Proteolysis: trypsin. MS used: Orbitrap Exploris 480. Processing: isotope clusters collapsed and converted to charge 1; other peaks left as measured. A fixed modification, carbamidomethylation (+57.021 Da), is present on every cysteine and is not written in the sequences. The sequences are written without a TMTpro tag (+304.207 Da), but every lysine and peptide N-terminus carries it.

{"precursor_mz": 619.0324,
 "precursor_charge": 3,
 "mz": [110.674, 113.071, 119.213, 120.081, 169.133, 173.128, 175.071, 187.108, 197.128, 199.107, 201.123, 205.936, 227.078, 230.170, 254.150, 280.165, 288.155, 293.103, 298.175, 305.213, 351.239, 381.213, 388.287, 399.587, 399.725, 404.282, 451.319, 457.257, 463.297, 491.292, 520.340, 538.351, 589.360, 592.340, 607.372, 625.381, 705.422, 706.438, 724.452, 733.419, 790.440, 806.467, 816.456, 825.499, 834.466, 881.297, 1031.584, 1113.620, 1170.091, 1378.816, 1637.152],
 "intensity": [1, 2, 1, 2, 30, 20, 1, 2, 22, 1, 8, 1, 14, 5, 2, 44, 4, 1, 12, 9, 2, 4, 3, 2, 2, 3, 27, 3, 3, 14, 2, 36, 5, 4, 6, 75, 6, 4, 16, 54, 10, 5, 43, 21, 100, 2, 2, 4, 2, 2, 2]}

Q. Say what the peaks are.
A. 451.319: y1, 538.351: y2, 625.381: y3, 724.452: y4, 825.499: y5, 491.292: b1, 733.419: b3, 834.466: b4, 520.340: y2-H2O, 607.372: y3-H2O, 706.438: y4-H2O, 816.456: b4-H2O, 1113.620: b7-H2O, 463.297: a1, 592.340: a2, 705.422: a3, 806.467: a4, 169.133: internal-PV-CO, 173.128: internal-VT-CO, 175.071: internal-SS, 187.108: internal-VS, 197.128: internal-PV, 199.107: internal-TP, 201.123: internal-VT, 280.165: internal-TPV-H2O, 288.155: internal-TVS, 298.175: internal-TPV, 305.213: intact tag

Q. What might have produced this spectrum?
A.
1. WEITPVTVSSK: confident, 99%

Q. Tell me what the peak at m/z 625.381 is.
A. The peak at m/z 625.381 belongs to y3, i.e. the last 3 residues (SSK), charge 1+.

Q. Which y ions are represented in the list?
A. y1, y2, y3, y4 and y5.